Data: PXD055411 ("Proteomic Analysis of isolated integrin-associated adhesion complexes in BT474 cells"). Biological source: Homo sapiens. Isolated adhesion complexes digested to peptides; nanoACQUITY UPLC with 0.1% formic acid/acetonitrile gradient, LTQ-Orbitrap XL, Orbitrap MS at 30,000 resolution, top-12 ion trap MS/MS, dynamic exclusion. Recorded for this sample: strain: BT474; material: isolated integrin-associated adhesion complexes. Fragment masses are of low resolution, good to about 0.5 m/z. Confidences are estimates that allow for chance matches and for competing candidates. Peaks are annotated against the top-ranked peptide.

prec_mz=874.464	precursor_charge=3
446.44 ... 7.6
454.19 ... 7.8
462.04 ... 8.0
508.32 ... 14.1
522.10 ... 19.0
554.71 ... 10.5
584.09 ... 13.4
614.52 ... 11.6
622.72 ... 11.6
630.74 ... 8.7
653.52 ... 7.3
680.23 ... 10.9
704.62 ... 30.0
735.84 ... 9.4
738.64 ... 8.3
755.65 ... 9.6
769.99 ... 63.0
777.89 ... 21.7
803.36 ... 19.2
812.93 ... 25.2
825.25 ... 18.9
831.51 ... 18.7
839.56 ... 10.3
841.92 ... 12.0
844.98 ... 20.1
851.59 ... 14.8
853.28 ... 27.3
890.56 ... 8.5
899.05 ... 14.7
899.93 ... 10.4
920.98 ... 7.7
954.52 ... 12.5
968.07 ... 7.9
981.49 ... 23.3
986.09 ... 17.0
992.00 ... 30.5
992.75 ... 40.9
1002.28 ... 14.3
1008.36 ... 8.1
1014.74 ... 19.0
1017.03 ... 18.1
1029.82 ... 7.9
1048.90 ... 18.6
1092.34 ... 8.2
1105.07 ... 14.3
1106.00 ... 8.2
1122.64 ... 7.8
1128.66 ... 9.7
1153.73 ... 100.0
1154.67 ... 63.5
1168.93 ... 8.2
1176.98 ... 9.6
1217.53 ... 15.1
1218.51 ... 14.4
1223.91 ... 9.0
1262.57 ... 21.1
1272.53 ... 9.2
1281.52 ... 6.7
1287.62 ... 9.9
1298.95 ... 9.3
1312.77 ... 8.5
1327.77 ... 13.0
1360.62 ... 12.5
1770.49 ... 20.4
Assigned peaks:
b5-H2O	508.32
y11 2+	584.09
y13 2+	704.62
y14 2+	777.89
y16 2+	899.05
b8	954.52
y17 2+	992.00
y18 2+	1048.90
y19 2+	1105.07
y20 2+	1153.73
b11	1327.77
Match: VSEPLLWELFLQAGPVVNTHMPK[+15.9949]
Est. probability: 99%
PTMs: oxidation on K23
Calculated mass: 2620.3723 Da
Intensity explained: 26%
Protein match: Splicing factor 3B subunit 4 (SF3B4, Q15427)
Location: 24-46
Organism: Homo sapiens
Observed mass: 2620.370 Da
Stretches of unproven order: V1-E3, A13-K23